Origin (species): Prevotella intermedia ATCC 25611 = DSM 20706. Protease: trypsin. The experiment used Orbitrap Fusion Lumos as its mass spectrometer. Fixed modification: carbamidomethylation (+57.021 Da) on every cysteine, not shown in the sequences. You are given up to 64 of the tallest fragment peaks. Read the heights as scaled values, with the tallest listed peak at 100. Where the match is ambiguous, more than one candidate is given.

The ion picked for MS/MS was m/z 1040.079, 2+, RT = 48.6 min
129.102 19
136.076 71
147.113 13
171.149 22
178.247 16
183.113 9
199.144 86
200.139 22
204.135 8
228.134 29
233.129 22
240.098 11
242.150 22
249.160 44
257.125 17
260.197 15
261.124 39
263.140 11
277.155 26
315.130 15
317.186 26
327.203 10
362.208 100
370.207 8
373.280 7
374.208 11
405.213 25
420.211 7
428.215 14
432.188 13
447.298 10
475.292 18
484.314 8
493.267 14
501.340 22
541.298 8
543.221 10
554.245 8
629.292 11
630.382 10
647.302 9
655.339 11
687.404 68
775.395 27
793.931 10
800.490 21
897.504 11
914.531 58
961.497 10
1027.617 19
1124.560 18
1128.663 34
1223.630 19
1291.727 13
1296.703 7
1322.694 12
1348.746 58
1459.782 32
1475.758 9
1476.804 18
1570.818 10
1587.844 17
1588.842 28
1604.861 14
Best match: VVYIQQGYTINIGEQILK
Reliability: 99%
Mods: none
Formula: C96H155N23O28
Calculated mass: 2078.1412 Da
Explained intensity: 75%
Backbone bonds with an ion: 16 of 17
Neutral mass: 2078.143 Da
Residues the ladder does not order: none
Peak labels:
y(1)-H2O: 129.102
Y immonium: 136.076
y(1): 147.113
a(2): 171.149
b(2): 199.144
internal IN-CO: 200.139
internal IN: 228.134
internal IQ: 242.150
internal YI-CO: 249.160
internal QQ: 257.125
y(2): 260.197
internal VY: 263.140
internal YI: 277.155
internal GEQ: 315.130
b(3): 362.208
internal IQQ: 370.207
y(3): 373.280
internal YIQ: 405.213
internal IGEQ: 428.215
a(4): 447.298
b(4): 475.292
y(4)-NH3: 484.314
y(4): 501.340
y(5): 630.382
y(6): 687.404
y(14)-H2O^2: 793.931
y(7): 800.490
y(8)-NH3: 897.504
y(8): 914.531
y(9): 1027.617
y(10): 1128.663
y(11): 1291.727
y(12): 1348.746
y(13)-NH3: 1459.782
y(13): 1476.804
y(14)-NH3: 1587.844
y(14)-NH3 isotope: 1588.842
y(14): 1604.861